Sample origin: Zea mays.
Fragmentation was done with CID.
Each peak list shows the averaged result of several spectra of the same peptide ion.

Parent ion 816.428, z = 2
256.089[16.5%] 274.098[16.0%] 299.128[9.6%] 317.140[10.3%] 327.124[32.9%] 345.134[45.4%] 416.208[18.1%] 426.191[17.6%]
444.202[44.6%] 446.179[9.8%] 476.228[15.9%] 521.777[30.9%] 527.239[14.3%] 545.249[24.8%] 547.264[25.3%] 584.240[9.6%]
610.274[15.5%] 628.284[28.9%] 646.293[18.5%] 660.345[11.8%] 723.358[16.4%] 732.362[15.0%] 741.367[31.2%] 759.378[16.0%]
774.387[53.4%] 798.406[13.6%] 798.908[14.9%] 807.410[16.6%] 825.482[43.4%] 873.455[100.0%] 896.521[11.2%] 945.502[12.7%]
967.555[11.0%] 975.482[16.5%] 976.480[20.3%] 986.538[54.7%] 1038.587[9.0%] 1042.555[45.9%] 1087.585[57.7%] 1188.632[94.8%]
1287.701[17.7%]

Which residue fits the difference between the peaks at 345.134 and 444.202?
Gap 99.068: valine (V), residue mass 99.068.

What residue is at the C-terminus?
Lysine [K].

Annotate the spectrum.
- 873.455: y8
- 1188.632: y11
- 1087.585: y10
- 986.538: y9
- 774.387: y7
- 345.134: b4
- 444.202: b5
- 327.124: b4-18
- 741.367: b8-18
- 628.284: b7-18
- 547.264: y5
- 545.249: b6
- 646.293: b7
- 416.208: a5
- 1287.701: y12
- 426.191: b5-18
- 807.410: precursor-18^2+
- 256.089: b3-18
- 274.098: b3
- 759.378: b8
- 476.228: y4
- 527.239: b6-18
- 660.345: y6
- 317.140: a4

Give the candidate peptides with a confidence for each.
GDTAVTTIVNLAEEAK (99%)

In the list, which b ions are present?
b3, b4, b5, b6, b7 and b8.